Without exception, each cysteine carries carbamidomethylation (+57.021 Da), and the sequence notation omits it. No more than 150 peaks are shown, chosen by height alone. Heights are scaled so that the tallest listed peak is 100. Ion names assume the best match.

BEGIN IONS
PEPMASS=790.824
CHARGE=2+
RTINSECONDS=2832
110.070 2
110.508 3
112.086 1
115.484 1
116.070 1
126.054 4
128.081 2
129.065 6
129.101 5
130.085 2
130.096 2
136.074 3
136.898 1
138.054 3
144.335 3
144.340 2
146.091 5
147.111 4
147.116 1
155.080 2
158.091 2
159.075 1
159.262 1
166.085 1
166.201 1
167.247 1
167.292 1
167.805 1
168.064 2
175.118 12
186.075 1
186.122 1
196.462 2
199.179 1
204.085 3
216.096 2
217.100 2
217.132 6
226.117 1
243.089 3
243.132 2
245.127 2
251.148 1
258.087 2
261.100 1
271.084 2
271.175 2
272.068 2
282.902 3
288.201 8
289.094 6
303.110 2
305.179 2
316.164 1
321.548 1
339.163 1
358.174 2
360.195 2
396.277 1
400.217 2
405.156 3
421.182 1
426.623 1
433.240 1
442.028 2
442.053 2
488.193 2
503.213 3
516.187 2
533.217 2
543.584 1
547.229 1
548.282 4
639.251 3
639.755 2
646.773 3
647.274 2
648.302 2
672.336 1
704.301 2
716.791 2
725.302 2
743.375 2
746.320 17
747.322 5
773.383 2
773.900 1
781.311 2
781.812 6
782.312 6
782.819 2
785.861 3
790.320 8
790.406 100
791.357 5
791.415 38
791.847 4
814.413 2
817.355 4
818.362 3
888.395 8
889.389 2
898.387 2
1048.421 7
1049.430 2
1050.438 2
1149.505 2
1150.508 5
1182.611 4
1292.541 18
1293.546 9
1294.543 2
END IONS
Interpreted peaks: 112.086 -> Imm-R-NH3; 158.091 -> y1-NH3; 175.118 -> y1; 261.100 -> a2; 271.084 -> b2-H2O; 272.068 -> b2-NH3; 289.094 -> b2; 303.110 -> int. CAA; 360.195 -> y4; 405.156 -> int. CPF; 516.187 -> b4-NH3; 533.217 -> b4; 547.229 -> int. PFCAA; 646.773 -> y12++; 647.274 -> y12++ isotope; 746.320 -> y7; 747.322 -> y7 isotope; 781.812 -> precursor-H2O++; 782.312 -> precursor-H2O++ isotope; 782.819 -> precursor-H2O++ 2nd isotope; 817.355 -> y8; 818.362 -> y8 isotope; 888.395 -> y9; 1048.421 -> y10; 1049.430 -> y10 isotope; 1050.438 -> y10 2nd isotope; 1292.541 -> y12; 1293.546 -> y12 isotope; 1294.543 -> y12 2nd isotope
Candidates:
1. QCPFCAAPCEAGGR [99%]
Share of listed intensity explained: 29%
Backbone bonds with an ion: 7 of 13
Protein: Si:dkey-85k7.12 (A0A671UPQ6)
Organism: Sparus aurata
Precursor neutral mass: 1579.633 Da

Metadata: The sample under study is from Sparus aurata. The protein sample was treated with trypsin for digestion. Data were collected on Q Exactive.